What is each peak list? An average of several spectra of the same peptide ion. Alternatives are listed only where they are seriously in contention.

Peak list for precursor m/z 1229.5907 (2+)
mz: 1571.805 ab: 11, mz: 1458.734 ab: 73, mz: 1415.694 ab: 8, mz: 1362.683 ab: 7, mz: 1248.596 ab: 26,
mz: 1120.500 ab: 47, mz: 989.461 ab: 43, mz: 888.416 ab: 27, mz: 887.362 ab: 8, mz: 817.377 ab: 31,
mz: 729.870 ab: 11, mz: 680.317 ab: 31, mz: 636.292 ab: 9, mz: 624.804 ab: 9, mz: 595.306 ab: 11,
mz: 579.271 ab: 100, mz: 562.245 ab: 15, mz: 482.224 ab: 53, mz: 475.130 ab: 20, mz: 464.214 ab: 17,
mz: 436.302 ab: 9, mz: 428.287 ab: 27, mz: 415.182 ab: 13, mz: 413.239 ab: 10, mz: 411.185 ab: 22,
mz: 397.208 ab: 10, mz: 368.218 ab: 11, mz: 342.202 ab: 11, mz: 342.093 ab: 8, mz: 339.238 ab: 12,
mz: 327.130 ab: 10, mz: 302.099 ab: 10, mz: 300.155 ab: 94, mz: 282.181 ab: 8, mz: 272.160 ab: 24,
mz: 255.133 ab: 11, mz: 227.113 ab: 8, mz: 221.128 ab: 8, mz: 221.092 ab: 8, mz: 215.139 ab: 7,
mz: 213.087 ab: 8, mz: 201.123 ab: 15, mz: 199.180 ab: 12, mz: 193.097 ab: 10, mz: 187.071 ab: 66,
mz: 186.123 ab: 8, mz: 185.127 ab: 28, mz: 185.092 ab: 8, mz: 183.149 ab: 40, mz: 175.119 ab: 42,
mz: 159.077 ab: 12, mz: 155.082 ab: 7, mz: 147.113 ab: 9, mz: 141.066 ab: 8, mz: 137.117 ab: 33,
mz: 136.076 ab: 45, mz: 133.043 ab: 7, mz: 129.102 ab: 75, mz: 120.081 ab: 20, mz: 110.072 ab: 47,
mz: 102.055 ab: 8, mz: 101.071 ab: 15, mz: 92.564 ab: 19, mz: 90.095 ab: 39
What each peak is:
579.271 → y4
300.155 → b3
1458.734 → y12
187.071 → b2
1120.500 → y9
110.072 → immonium H
989.461 → y8
175.119 → y1
817.377 → y6
680.317 → y5
888.416 → y7
1248.596 → y10
272.160 → a3
120.081 → immonium F
475.130 → int. DEDD
464.214 → y3-H2O
562.245 → y4-NH3
339.238 → int. PIK
159.077 → a2
729.870 → y12^2
342.202 → int. IID
1571.805 → y13
413.239 → b4
624.804 → y10^2
102.055 → immonium E
887.362 → b8
133.043 → immonium C(cam)
Putative peptide: GEIIDEDDLPIKMTAHTPC(cam)FR (confidence 99%)
Formula: C106H168N28O35S2
Protein: Serine--tRNA ligase (serS, P0A8L1)
Residues: 248-268

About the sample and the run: The sample material stems from Escherichia coli. Fragmentation type: HCD.